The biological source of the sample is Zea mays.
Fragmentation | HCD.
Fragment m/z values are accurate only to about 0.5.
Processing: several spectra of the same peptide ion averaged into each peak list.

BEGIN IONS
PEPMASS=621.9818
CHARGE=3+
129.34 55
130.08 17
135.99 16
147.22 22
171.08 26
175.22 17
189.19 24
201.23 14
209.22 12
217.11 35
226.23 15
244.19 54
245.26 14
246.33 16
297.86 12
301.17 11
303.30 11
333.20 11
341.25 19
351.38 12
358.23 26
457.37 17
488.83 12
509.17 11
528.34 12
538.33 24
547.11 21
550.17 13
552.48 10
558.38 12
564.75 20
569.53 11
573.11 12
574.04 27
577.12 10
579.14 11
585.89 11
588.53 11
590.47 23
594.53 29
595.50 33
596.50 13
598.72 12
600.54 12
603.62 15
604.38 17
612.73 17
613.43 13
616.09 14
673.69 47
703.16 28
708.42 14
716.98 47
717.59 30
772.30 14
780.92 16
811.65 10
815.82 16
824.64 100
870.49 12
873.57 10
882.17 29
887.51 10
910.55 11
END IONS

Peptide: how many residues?
Length: 17 residues.

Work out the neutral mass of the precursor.
Mass (neutral) 1862.924 Da, computed as (m/z − 1.00728) × 3.

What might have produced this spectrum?
TDSQSPRPSNSIHVNPK - 99%

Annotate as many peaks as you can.
- y1+, 147.22
- b2+, 217.11
- y2-H2O+, 226.23
- y2+, 244.19
- y3-NH3+, 341.25
- y3+, 358.23
- y4+, 457.37
- y10++, 547.11
- y5+, 594.53
- y12++, 673.69
- y13++, 716.98
- y14++, 780.92
- y15++, 824.64
- y16++, 882.17

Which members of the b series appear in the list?
b2.

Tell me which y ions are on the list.
y1, y2, y3, y4, y5, y10, y12, y13, y14, y15 and y16.

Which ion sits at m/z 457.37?
The peak at m/z 457.37 comes from y4+, that is, the last 4 residues (VNPK), charge 1+.